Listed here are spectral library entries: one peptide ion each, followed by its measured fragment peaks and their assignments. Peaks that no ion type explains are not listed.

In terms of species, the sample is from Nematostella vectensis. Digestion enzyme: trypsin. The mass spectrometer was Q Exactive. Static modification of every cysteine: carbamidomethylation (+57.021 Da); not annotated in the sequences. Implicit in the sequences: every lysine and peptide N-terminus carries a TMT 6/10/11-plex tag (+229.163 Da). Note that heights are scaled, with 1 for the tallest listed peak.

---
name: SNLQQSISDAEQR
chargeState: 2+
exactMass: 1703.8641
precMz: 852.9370
m_z: [101.071, 102.055, 112.087, 157.108, 158.091, 175.118, 201.086, 230.169, 240.097, 258.107, 274.102, 285.166, 286.149, 289.206, 303.176, 317.200, 329.145, 403.145, 403.248, 413.233, 431.243, 485.246, 486.229, 503.255, 516.331, 544.326, 618.278, 644.390, 672.384, 705.312, 772.447, 800.442, 818.398, 859.480, 869.464, 887.474, 905.428, 972.559, 982.544, 1000.557, 1015.471, 1033.484, 1087.590, 1143.529, 1144.516, 1161.542, 1184.607, 1185.590, 1202.615, 1256.619, 1273.653, 1274.625, 1371.630, 1374.694, 1385.657, 1388.667, 1402.695]
y: [0.07, 0.03, 0.09, 0.03, 0.12, 0.47, 0.04, 0.55, 0.04, 0.02, 0.03, 0.03, 0.20, 0.09, 0.73, 0.18, 0.03, 0.03, 0.06, 0.03, 0.31, 0.02, 0.04, 1.00, 0.20, 0.26, 0.06, 0.06, 0.34, 0.14, 0.06, 0.26, 0.06, 0.05, 0.09, 0.23, 0.20, 0.04, 0.05, 0.13, 0.04, 0.14, 0.07, 0.03, 0.07, 0.18, 0.05, 0.07, 0.41, 0.02, 0.11, 0.09, 0.03, 0.04, 0.02, 0.11, 0.17]
annotation: ["imm(Q)", "imm(E)", "imm(R-NH3)", "y1-H2O", "y1-NH3", "y1", "int AE", "whole tag", "int EQ-H2O", "int EQ", "int SDA", "y2-H2O", "y2-NH3", "a1", "y2", "b1", "int AEQ", "int SDAE", "a2", "b2-H2O", "b2", "y4-H2O", "y4-NH3", "y4", "a3", "b3", "y5", "a4", "b4", "y6", "a5", "b5", "y7", "a6", "b6-H2O", "b6", "y8", "a7", "b7-H2O", "b7", "y9-H2O", "y9", "b8", "y10-H2O", "y10-NH3", "y10", "b9-H2O", "b9-NH3", "b9", "b10-NH3", "b10", "y11", "y12-NH3", "a11", "b11-NH3", "y12", "b11"]
How sure: 0.99

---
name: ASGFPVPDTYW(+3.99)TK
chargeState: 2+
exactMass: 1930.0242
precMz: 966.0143
m_z: [120.081, 136.075, 230.169, 273.211, 301.206, 314.134, 360.243, 376.274, 388.238, 445.259, 477.321, 564.333, 572.292, 592.327, 650.368, 667.270, 667.393, 689.380, 760.452, 788.448, 931.504, 957.008, 1000.527, 1046.531, 1101.572, 1143.582, 1242.652, 1339.706, 1630.816]
y: [0.05, 0.11, 1.00, 0.08, 0.16, 0.03, 0.03, 0.26, 0.09, 0.23, 0.12, 0.25, 0.03, 0.42, 0.03, 0.03, 0.13, 0.08, 0.10, 0.22, 0.17, 0.04, 0.07, 0.03, 0.03, 0.38, 0.04, 0.19, 0.04]
annotation: ["imm(F)", "imm(Y)", "whole tag", "a1", "b1", "int PDT", "a2", "y1", "b2", "b3", "y2", "a4", "y7^2", "b4", "y3-NH3", "int PDTYW(+3.99)", "y3", "b5", "a6", "b6", "y5", "prec-H2O^2", "b8", "y6", "b9", "y7", "y8", "y9", "y12"]
How sure: 0.90

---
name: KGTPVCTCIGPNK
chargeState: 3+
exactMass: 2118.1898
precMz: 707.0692
m_z: [133.042, 155.081, 169.133, 197.128, 230.169, 234.090, 246.126, 262.084, 274.120, 285.674, 314.184, 357.157, 376.274, 404.103, 422.114, 473.291, 490.316, 559.431, 587.425, 626.379, 644.390, 644.446, 717.498, 727.483, 745.493, 757.473, 824.533, 913.619, 917.503, 941.613, 1018.550, 1073.648, 1101.644, 1174.700, 1178.581, 1184.678, 1202.691, 1334.724, 1344.710, 1362.720, 1374.698, 1447.810, 1475.804, 1532.822]
y: [0.12, 0.03, 0.02, 0.02, 0.35, 0.02, 0.06, 0.07, 0.02, 0.02, 0.02, 0.02, 0.18, 0.02, 0.03, 0.02, 0.13, 0.03, 0.06, 0.01, 1.00, 0.02, 0.16, 0.04, 0.35, 0.21, 0.02, 0.27, 0.09, 0.33, 0.07, 0.19, 0.30, 0.02, 0.07, 0.08, 0.20, 0.47, 0.06, 0.35, 0.04, 0.07, 0.07, 0.08]
annotation: ["imm(C(cam))", "int GP", "int PV-CO", "int PV", "whole tag", "int CT-CO", "int CI-CO", "int CT", "int CI", "y3-NH3^2", "y4-NH3^2", "int PVC", "y1", "int CTC-H2O", "int CTC", "y2-NH3", "y2", "a1", "b1", "y4-H2O", "y4", "b2", "a3", "b3-H2O", "b3", "y5", "b4-H2O", "a5", "y6", "b5", "y7", "a6", "b6", "a7", "y8", "b7-H2O", "b7", "a8", "b8-H2O", "b8", "y10", "a9", "b9", "b10"]
How sure: 0.99

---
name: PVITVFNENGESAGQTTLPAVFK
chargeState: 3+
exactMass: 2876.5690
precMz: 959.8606
m_z: [101.071, 102.055, 120.080, 141.101, 159.076, 169.096, 172.071, 212.102, 215.138, 216.097, 226.081, 230.113, 230.169, 244.092, 257.123, 262.117, 268.164, 269.123, 287.133, 301.113, 344.154, 376.274, 398.294, 426.289, 511.376, 523.341, 539.373, 622.409, 640.420, 693.445, 711.493, 721.476, 739.487, 790.498, 886.555, 903.580, 1000.597, 1004.631, 1105.673, 1129.640, 1243.681, 1290.758, 1300.701, 1429.741, 1498.765, 1516.777, 1587.811, 1644.825]
y: [0.03, 0.03, 0.09, 0.04, 0.05, 0.11, 0.03, 0.03, 0.02, 0.02, 0.02, 0.02, 0.29, 0.05, 0.02, 0.04, 0.05, 0.03, 0.03, 0.03, 0.03, 0.25, 0.03, 0.13, 0.02, 0.35, 0.20, 0.20, 0.23, 0.07, 0.02, 0.14, 0.32, 1.00, 0.24, 0.12, 0.13, 0.10, 0.07, 0.18, 0.08, 0.03, 0.11, 0.08, 0.02, 0.04, 0.02, 0.02]
annotation: ["imm(Q)", "imm(E)", "imm(F)", "int PA-CO", "int SA", "int PA", "int NG", "int QT-H2O", "int IT", "int SAG", "int NE-H2O", "int QT", "whole tag", "int NE", "int AGQ", "int FN", "int PAV", "int GQT-H2O", "int GQT", "int ENG", "int SAGQ", "y1", "a2", "b2", "a3", "y2", "b3", "y3", "b4", "y4", "a5", "b5-H2O", "b5", "y5", "b6", "y6", "b7", "y7", "y8", "b8", "b9", "y10", "b10", "b11", "b12-H2O", "b12", "b13", "b14"]
How sure: 0.99

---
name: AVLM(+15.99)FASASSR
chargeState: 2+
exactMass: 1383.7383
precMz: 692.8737
m_z: [112.087, 120.080, 158.092, 175.118, 230.169, 245.123, 262.150, 273.211, 301.206, 332.155, 372.279, 400.274, 420.219, 485.363, 513.357, 578.288, 596.393, 660.392, 725.355, 743.461, 808.392, 814.498, 901.530, 921.475, 1020.541]
y: [0.08, 0.23, 0.15, 0.42, 1.00, 0.21, 0.07, 0.23, 0.63, 0.13, 0.48, 0.55, 0.07, 0.12, 0.38, 0.07, 0.27, 0.11, 0.13, 0.12, 0.28, 0.14, 0.11, 0.33, 0.30]
annotation: ["imm(R-NH3)", "imm(F)", "y1-NH3", "y1", "whole tag", "y2-NH3", "y2", "a1", "b1", "y3-NH3", "a2", "b2", "y4", "a3", "b3", "y6", "b4-CH4SO", "b4", "y7", "b5-CH4SO", "y8-CH4SO", "b6-CH4SO", "b7-CH4SO", "y9-CH4SO", "y10-CH4SO"]
How sure: 0.99

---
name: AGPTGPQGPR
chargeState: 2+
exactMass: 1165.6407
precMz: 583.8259
m_z: [112.087, 155.081, 157.108, 158.092, 175.118, 226.118, 230.169, 255.144, 272.171, 273.211, 283.139, 301.206, 312.166, 329.192, 330.233, 358.228, 528.333, 537.277, 554.303, 556.328, 594.297, 595.339, 611.324, 613.349, 712.369, 792.398, 809.424, 810.466, 838.459, 849.419, 866.445, 877.471, 895.480]
y: [0.14, 0.11, 0.04, 0.10, 0.18, 0.09, 1.00, 0.40, 0.10, 0.42, 0.07, 0.48, 0.42, 0.14, 0.08, 0.34, 0.09, 0.07, 0.12, 0.28, 0.07, 0.06, 0.16, 0.73, 0.07, 0.03, 0.28, 0.24, 0.38, 0.10, 0.77, 0.05, 0.31]
annotation: ["imm(R-NH3)", "int GP", "y1-H2O", "y1-NH3", "y1", "int PQ", "whole tag", "y2-NH3", "y2", "a1", "int GPQ", "b1", "y3-NH3", "y3", "a2", "b2", "a4", "y5-NH3", "y5", "b4", "y6-NH3", "b5-H2O", "y6", "b5", "y7", "y8-NH3", "y8", "a7", "b7", "y9-NH3", "y9", "b8-H2O", "b8"]
How sure: 0.99